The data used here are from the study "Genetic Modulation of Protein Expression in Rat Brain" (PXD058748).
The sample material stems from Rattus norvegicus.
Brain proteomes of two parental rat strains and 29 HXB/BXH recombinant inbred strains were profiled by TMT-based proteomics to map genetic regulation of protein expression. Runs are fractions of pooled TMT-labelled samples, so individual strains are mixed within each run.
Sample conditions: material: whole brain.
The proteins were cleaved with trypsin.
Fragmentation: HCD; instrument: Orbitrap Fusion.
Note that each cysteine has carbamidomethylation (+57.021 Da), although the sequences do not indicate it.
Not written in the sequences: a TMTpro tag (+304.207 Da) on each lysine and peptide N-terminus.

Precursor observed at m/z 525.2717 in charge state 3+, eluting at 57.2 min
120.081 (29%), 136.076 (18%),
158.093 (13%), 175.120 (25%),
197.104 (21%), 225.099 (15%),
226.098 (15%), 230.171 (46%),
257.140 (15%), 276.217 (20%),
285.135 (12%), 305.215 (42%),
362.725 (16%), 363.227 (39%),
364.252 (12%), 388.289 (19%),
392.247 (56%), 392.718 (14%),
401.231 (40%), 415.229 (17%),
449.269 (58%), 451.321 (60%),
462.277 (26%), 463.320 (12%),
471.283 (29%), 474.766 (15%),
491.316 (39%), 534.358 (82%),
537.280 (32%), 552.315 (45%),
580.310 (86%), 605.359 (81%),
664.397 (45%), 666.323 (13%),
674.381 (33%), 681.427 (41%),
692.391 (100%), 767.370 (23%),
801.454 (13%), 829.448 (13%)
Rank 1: SGMVQTEAQYR, 99%
Modified residues: only the fixed ones
Chemical formula: C60[13C]7H109N17[15N]2O22S
Precursor error: +2.7 ppm
Matched intensity: 32%
Cleavages seen: 7 of 10
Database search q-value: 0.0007
Precursor neutral mass: 1572.793 Da
Peak annotations: 136.08 -> imm. Y | 158.09 -> y1-NH3 | 175.12 -> y1 | 305.22 -> intact tag | 364.25 -> a1 | 392.25 -> b1 | 449.27 -> b2 | 537.28 -> y4 | 552.32 -> a3 | 580.31 -> b3 | 666.32 -> y5 | 767.37 -> y6